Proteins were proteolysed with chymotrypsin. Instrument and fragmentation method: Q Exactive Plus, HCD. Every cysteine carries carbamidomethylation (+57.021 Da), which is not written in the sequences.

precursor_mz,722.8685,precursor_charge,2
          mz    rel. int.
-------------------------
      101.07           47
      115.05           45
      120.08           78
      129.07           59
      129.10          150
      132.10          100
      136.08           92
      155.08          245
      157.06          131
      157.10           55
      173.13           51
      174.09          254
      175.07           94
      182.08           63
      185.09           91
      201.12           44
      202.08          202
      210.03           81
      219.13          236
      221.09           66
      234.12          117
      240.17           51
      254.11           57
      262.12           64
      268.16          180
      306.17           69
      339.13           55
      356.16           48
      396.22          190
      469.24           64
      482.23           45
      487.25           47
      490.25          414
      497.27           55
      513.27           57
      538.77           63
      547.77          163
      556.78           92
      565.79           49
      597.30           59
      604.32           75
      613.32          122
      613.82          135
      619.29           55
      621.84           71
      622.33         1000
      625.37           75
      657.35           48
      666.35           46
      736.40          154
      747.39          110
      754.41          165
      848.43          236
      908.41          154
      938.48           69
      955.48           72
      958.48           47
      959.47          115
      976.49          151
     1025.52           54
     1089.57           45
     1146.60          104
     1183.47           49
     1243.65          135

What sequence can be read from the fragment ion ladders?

With a charge of 2+, the precursor at m/z 722.8685 amounts to 1443.722 Da as a neutral molecule.

Starting from water plus a proton (19.018), the y series reads from the C-terminus:
y1 132.10: +113.08 = L/I
y2 219.13: +87.03 = S
y3 306.17: +87.04 = S
y5 490.25: +184.08 = a gap (could be P + S, in either order)
y6 619.29: +129.04 = E
y7 747.39: +128.10 = K
y8 848.43: +101.04 = T
y9 976.49: +128.06 = Q
y10 1089.57: +113.08 = L/I
y11 1146.60: +57.03 = G
y12 1243.65: +97.05 = P
The last y ion falls 201.08 short of MH+, which corresponds to a gap (could be N + S, in either order)

We read the b series from the N-terminus, starting from a proton (1.007):
b2 202.08: +201.07 = a gap (could be N + S, in either order)
b4 356.16: +154.08 = a gap (could be G + P, in either order)
b5 469.24: +113.08 = L/I
b6 597.30: +128.06 = Q
b ion 955.48: +358.18 = a stretch that the mass alone does not identify

Result: {201.07}PGLQTKE{184.08}SSL, incomplete where a mass is shown. Each L may be isoleucine.

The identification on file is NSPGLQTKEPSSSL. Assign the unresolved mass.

201.07 Da is NS, whose residues add up to 201.075.
184.08 Da is PS, whose residues add up to 184.085.
Total: 1443.721 Da calculated, 1443.722 Da from the precursor.

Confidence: 99%
Assignments: 132.10 (y_1 +L), 219.13 (y_2 +S), 306.17 (y_3 +S), 490.25 (y_5 +PS), 619.29 (y_6 +E), 747.39 (y_7 +K), 848.43 (y_8 +T), 976.49 (y_9 +Q), 1089.57 (y_10 +L), 1146.60 (y_11 +G), 1243.65 (y_12 +P), 622.33 (y_12^2), 202.08 (b_2 +NS), 356.16 (b_4 +PG), 469.24 (b_5 +L), 597.30 (b_6 +Q), 955.48 (b_9 +TKE), 201.12 (y_2-H2O), 958.48 (y_9-H2O), 959.47 (y_9-NH3), 613.32 (y_12-H2O^2), 339.13 (b_4-NH3), 174.09 (a_2), 155.08 (int(PG)), 157.06 (int(SS-H2O)), 157.10 (int(SP-CO)), 175.07 (int(SS)), 185.09 (int(SP)), 268.16 (int(PGL)), 396.22 (int(PGLQ)), 487.25 (int(QTKE)), 497.27 (int(PGLQT)), 625.37 (int(PGLQTK)), 101.07 (imm(Q)), 613.82 (y_12-H2O^2 isotope)